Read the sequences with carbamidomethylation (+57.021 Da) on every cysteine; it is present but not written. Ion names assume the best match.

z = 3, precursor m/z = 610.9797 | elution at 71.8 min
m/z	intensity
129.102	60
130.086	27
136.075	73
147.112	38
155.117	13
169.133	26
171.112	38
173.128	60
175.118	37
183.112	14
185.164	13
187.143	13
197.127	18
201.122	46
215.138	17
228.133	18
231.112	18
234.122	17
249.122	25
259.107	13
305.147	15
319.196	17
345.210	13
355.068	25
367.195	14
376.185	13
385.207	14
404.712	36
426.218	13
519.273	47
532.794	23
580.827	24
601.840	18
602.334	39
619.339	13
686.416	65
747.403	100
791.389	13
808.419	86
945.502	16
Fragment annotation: 147.112 is y(1) | 319.196 is y(3) | 747.403 is y(7) | 945.502 is y(9) | 201.122 is b(2) | 129.102 is y(1)-H2O | 130.086 is y(1)-NH3 | 183.112 is b(2)-H2O | 173.128 is a(2)
Interpretation: LSINTENNPTPMTVTAK (90%)
Chemical formula: C77H131N21O28S | Bond coverage: 5 of 16 | Order not fixed by the main ion series: L1-S2, I3-N8, P9-T10, P11-V14, T15-A16

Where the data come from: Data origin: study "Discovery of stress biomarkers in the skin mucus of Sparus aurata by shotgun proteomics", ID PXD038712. The sample is from Sparus aurata. The enzyme used for digestion was trypsin. Data acquired on Q Exactive.